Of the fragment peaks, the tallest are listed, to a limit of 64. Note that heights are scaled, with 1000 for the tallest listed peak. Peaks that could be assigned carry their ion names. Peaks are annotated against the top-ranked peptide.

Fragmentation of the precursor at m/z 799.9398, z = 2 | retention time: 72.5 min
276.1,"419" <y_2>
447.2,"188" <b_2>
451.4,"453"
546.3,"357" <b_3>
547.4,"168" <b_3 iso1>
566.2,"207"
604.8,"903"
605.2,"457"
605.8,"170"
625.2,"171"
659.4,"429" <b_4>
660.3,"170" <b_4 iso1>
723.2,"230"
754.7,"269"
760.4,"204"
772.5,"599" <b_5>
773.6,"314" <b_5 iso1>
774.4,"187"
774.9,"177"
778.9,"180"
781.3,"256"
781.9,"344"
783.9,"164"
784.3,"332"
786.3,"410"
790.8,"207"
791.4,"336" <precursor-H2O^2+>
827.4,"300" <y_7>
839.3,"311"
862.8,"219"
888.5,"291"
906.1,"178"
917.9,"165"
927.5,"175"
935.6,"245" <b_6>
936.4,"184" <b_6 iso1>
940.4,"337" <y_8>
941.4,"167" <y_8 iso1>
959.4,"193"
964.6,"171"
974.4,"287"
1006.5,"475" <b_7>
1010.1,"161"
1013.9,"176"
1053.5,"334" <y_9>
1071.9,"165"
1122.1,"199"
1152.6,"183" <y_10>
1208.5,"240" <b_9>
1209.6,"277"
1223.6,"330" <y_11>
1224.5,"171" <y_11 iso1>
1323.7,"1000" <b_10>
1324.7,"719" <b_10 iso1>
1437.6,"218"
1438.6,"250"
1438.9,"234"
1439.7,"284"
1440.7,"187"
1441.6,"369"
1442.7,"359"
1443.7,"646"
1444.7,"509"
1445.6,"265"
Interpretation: (+304.21)-AAVLIYASDDTR
Confidence: confident
Modifications: a TMTpro tag on the N-terminus
Theoretical neutral mass: 1597.8636 Da
Precursor mass error: +0.9 ppm
Share of listed intensity explained: 40%
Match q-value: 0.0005
Protein's organism: Macaca mulatta
Precursor neutral mass: 1597.865 Da
Order not fixed by the main ion series: S8-D9, T11-R12

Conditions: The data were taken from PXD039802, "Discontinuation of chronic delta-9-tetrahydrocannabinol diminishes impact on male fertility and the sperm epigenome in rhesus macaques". The sample was taken from Macaca mulatta. Sample conditions: run type: fraction series; material: seminal fluid; mixed conditions: pre-THC, moderate THC, heavy THC and post-discontinuation samples plus pooled reference. Digestion enzyme: trypsin. The mass spectrometer used for acquisition was Orbitrap Fusion. Low-resolution MS/MS; allow 0.5 m/z on fragment masses.